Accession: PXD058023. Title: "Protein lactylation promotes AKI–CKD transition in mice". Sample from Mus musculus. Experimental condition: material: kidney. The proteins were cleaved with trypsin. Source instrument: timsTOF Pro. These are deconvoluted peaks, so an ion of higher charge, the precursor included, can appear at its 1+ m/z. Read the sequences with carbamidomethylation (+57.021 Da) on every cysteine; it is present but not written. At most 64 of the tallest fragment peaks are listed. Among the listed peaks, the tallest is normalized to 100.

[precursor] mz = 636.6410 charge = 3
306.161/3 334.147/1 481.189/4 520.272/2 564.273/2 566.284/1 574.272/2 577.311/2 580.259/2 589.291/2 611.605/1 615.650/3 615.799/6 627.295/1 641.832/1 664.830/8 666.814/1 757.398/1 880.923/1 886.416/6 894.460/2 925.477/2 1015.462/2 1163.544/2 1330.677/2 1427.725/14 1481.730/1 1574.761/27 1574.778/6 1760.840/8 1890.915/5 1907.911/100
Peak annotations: 577.311 [y5], 886.416 [y8], 1015.462 [y9], 664.830 [y11^2+], 1427.725 [y12], 1574.761 [y13], 1760.840 [y14], 880.923 [y14^2+], 481.189 [b3], 580.259 [b4], 306.161 [a2], 1907.911 [p]
Putative IDs:
- FWM[+15.9949]VVK[+86.0368]EDGHMVTAR - strong, 90%
PTMs: oxidation on M3 and hydroxyisobutyrylation on K6; Calculated monoisotopic mass: 1906.9070 Da; Error: -3.0 ppm; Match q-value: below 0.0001; Source protein: Mitochondrial amidoxime reducing component 2 (Mtarc2, Q922Q1); Protein positions: 92-106; Organism: Mus musculus; Precursor neutral mass: 1906.901 Da; Order not shown by the fragments: V5-K6, D8-H10, M11-R15